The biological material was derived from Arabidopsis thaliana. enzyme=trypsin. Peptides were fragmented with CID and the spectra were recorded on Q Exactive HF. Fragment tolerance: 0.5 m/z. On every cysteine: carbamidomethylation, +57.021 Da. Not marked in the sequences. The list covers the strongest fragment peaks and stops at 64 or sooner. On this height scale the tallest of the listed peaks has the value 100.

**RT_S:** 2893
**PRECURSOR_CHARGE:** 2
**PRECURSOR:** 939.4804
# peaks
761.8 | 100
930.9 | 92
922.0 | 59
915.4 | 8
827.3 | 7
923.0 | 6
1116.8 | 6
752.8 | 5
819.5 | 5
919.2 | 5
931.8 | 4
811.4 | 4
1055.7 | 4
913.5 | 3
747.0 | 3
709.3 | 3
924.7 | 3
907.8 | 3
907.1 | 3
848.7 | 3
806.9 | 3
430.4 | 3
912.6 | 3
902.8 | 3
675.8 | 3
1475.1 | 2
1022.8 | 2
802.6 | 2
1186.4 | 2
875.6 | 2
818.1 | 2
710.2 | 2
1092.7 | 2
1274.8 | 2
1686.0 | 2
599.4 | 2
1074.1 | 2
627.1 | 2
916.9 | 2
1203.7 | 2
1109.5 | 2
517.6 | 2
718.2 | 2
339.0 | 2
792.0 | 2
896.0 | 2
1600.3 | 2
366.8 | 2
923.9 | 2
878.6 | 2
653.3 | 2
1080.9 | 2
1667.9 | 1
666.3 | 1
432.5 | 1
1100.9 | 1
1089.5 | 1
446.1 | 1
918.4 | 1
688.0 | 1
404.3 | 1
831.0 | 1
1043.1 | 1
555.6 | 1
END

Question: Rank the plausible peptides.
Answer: QLDSSRVQSAMASIAASR (prob. 99%)

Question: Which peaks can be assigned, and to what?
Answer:
* 761.8 = y15 2+
* 930.9 = parent-H2O 2+
* 1055.7 = b10-NH3
* 430.4 = y9-H2O 2+
* 875.6 = y17 2+
* 1092.7 = y11
* 1274.8 = b12